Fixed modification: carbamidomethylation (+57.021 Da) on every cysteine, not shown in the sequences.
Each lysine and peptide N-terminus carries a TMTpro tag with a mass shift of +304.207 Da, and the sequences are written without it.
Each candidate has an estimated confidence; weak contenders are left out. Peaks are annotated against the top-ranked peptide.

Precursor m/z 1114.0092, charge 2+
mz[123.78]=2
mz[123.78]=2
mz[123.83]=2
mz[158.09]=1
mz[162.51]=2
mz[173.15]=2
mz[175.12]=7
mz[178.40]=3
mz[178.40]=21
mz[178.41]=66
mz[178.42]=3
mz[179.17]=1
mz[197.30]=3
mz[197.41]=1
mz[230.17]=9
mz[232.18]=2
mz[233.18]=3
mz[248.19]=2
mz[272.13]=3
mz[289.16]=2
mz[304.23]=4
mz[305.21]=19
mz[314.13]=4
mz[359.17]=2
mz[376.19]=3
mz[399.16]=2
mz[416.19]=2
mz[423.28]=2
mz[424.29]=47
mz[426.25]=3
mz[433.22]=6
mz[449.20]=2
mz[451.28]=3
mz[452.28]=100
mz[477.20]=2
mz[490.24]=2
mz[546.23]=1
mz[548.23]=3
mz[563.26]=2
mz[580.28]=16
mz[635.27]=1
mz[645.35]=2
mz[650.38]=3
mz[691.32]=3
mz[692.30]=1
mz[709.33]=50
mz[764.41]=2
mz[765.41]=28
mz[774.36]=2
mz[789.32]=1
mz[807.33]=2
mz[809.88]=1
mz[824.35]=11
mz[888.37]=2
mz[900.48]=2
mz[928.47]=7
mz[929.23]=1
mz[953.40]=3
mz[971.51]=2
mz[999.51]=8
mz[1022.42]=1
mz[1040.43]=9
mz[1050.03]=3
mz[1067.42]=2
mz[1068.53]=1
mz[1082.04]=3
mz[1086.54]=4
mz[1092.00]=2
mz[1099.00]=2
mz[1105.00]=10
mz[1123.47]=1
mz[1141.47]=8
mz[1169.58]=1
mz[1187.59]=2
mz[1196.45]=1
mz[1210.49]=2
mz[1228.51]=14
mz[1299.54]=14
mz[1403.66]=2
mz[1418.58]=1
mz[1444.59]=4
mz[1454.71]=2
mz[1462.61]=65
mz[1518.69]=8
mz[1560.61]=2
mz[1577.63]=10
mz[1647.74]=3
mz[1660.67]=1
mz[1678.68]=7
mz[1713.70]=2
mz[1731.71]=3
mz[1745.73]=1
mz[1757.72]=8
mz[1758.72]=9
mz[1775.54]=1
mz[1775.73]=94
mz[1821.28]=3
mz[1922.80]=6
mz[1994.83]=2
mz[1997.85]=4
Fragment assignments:
| m/z | ion |
|---|---|
| 452.28 | b1 |
| 1775.73 | y16 |
| 1462.61 | y13 |
| 709.33 | y6 |
| 424.29 | a1 |
| 765.41 | b4 |
| 305.21 | tag ion |
| 580.28 | y5 |
| 1228.51 | y11 |
| 1299.54 | y12 |
| 824.35 | y7 |
| 1577.63 | y14 |
| 1105.00 | precursor-H2O^2+ |
| 1758.72 | y16-NH3 |
| 1040.43 | y9 |
| 1141.47 | y10 |
| 1518.69 | b11 |
| 1757.72 | y16-H2O |
| 999.51 | b6 |
| 175.12 | y1 |
| 928.47 | b5 |
| 1678.68 | y15 |
| 433.22 | y4 |
| 1444.59 | y13-H2O |
| 314.13 | int. PTD |
| 1086.54 | b7 |
| 650.38 | b3 |
| 953.40 | y8 |
| 272.13 | y2-NH3 |
| 1647.74 | b12 |
| 691.32 | y6-H2O |
| 548.23 | int. PTDYA |
| 376.19 | y3 |
| 1187.59 | b8 |
| 477.20 | y8^2+ |
| 289.16 | y2 |
| 416.19 | y4-NH3 |
| 563.26 | y5-NH3 |
| 807.33 | y7-NH3 |
| 900.48 | a5 |
| 888.37 | y16^2+ |
| 1560.61 | y14-NH3 |
| 1210.49 | y11-H2O |
| 359.17 | y3-NH3 |
| 1403.66 | b10 |
| 971.51 | a6 |
| 692.30 | y6-NH3 |
| 158.09 | y1-NH3 |
| 1068.53 | b7-H2O |
| 1169.58 | b8-H2O |
| 789.32 | y14^2+ |
| 1660.67 | y15-H2O |
| 635.27 | int. PTDYAS |
| 1022.42 | y9-H2O |
| 1123.47 | y10-H2O |
Suggested sequence: FPTDYASTSEDEFGSNR
Probability correct: 99%
Other contenders: none in contention
Formula: C90[13C]7H140N22[15N]2O36
Intensity explained: 77%
Backbone bonds with an ion: 16 of 16
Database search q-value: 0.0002
Taxon: Homo sapiens
Order taken from the database: none

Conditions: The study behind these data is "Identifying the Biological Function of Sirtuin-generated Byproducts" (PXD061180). The sample was obtained from Homo sapiens. Digestion enzyme: trypsin. MS instrument: Orbitrap Fusion Lumos | fragmentation: HCD.